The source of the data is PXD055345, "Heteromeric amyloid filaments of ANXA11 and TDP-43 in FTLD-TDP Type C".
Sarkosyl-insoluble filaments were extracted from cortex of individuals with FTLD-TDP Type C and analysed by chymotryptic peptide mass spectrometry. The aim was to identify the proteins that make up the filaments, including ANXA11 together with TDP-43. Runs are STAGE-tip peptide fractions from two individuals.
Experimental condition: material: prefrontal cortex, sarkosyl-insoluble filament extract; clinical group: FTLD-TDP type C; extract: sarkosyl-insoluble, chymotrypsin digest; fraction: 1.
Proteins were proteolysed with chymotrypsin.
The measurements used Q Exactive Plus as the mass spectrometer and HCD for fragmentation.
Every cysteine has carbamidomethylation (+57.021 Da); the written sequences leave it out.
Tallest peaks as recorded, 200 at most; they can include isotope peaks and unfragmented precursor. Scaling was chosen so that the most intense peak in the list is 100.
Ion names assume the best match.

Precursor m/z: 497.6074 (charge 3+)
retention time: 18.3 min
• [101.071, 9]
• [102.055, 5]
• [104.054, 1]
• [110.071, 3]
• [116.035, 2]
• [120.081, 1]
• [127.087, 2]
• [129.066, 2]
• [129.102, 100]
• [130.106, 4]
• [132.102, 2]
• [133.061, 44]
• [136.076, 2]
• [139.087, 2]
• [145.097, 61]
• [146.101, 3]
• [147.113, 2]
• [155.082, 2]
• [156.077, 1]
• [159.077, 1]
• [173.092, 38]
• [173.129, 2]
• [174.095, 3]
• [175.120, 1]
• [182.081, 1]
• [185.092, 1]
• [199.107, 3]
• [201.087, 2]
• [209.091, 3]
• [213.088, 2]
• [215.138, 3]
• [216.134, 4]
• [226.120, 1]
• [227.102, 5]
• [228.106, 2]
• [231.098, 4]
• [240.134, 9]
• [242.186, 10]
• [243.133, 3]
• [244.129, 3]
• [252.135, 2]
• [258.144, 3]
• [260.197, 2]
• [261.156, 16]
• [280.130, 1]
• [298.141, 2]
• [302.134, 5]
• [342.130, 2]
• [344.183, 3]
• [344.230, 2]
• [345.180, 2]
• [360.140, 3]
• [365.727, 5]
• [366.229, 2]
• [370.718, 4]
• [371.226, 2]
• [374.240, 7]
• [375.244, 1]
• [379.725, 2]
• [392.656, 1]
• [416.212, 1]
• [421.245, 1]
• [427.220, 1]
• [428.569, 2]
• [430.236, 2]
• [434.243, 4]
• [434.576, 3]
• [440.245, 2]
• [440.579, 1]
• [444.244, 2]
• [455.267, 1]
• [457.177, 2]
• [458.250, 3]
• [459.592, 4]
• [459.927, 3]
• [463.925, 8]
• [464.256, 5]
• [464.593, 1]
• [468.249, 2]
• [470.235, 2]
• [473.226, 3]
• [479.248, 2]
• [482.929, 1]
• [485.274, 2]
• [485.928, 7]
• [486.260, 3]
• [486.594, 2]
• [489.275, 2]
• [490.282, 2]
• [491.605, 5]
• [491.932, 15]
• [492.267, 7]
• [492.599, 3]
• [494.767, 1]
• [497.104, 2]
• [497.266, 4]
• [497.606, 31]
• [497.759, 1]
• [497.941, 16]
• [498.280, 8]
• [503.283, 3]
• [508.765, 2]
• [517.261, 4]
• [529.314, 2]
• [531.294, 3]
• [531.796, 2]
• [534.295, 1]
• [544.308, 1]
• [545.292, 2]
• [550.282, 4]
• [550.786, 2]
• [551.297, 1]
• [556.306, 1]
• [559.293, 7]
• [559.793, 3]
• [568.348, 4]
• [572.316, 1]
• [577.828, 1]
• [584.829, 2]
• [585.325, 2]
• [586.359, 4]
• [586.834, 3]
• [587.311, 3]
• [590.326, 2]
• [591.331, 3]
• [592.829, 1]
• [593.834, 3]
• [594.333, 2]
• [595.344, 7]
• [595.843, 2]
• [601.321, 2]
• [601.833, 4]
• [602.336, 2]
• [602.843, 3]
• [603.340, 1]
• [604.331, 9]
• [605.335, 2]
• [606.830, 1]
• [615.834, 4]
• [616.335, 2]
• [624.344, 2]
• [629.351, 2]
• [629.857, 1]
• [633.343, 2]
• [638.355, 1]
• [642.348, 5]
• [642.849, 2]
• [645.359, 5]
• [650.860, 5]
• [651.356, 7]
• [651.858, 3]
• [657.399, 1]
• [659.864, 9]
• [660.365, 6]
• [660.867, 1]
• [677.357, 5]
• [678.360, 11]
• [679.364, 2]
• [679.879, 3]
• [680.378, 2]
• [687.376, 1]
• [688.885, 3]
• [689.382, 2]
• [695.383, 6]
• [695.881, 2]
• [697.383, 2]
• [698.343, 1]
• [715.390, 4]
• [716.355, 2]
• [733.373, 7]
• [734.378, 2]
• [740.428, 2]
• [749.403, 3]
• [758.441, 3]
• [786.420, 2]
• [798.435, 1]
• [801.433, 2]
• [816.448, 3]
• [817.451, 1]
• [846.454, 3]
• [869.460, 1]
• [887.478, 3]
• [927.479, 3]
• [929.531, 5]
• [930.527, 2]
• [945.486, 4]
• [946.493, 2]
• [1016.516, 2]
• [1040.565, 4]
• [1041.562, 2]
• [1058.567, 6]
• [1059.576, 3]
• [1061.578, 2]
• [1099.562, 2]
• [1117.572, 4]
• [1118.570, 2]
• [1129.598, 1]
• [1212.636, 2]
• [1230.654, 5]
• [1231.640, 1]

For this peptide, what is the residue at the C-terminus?
Asparagine, N.

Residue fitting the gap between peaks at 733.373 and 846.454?
The spacing of 113.081 matches leucine or isoleucine (L/I), whose residue mass is 113.084.

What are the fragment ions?
* 133.061 = y1
* 261.156 = y2
* 374.240 = y3
* 503.283 = y4
* 604.331 = y5
* 733.373 = y6
* 846.454 = y7
* 1061.578 = y9
* 531.294 = y9^2
* 595.344 = y10^2
* 659.864 = y11^2
* 440.245 = y11^3
* 695.383 = y12^2
* 463.925 = y12^3
* 173.092 = b2
* 302.134 = b3
* 517.261 = b5
* 645.359 = b6
* 758.441 = b7
* 379.725 = b7^2
* 887.478 = b8
* 444.244 = b8^2
* 494.767 = b9^2
* 1117.572 = b10
* 559.293 = b10^2
* 1230.654 = b11
* 615.834 = b11^2
* 679.879 = b12^2
* 116.035 = y1-17
* 244.129 = y2-17
* 485.274 = y4-18
* 586.834 = y10-17^2
* 650.860 = y11-18^2
* 651.356 = y11-17^2
* 155.082 = b2-18
* 740.428 = b7-18
* 370.718 = b7-18^2
* 1099.562 = b10-18
* 550.282 = b10-18^2
* 1212.636 = b11-18
* 606.830 = b11-18^2
* 145.097 = a2
* 491.605 = parent-18^3
* 491.932 = parent-17^3
* 497.606 = parent^3
* 201.087 = int AE
* 213.088 = int ET-18
* 215.138 = int IE-28
* 216.134 = int KS
* 231.098 = int ET
* 240.134 = int EK-18
* 242.186 = int KI
* 243.133 = int IE
* 258.144 = int EK
* 342.130 = int ETE-18
* 344.183 = int IET
* 344.230 = int KSK
* 345.180 = int EKS
* 360.140 = int ETE
* 371.226 = int KIE
* 416.212 = int AEKS
* 473.226 = int IETE
* 102.055 = Imm-E
* 146.101 = a2 13C
* 174.095 = b2 13C
* 375.244 = y3 13C
* 440.579 = y11^3 13C
* 464.256 = y12^3 13C
* 464.593 = y12^3 13C2
* 492.267 = parent-17^3 13C
* 492.599 = parent-17^3 13C2
* 497.941 = parent^3 13C
* 498.280 = parent^3 13C2
* 531.796 = y9^2 13C
* 550.786 = b10-18^2 13C
* 559.793 = b10^2 13C
* 595.843 = y10^2 13C
* 605.335 = y5 13C
* 616.335 = b11^2 13C
* 651.858 = y11-17^2 13C
* 660.365 = y11^2 13C
* 660.867 = y11^2 13C2
* 680.378 = b12^2 13C
* 695.881 = y12^2 13C
* 734.378 = y6 13C
* 1118.570 = b10 13C

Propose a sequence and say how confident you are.
TAEKSKIETEIKN
Match probability: 0.99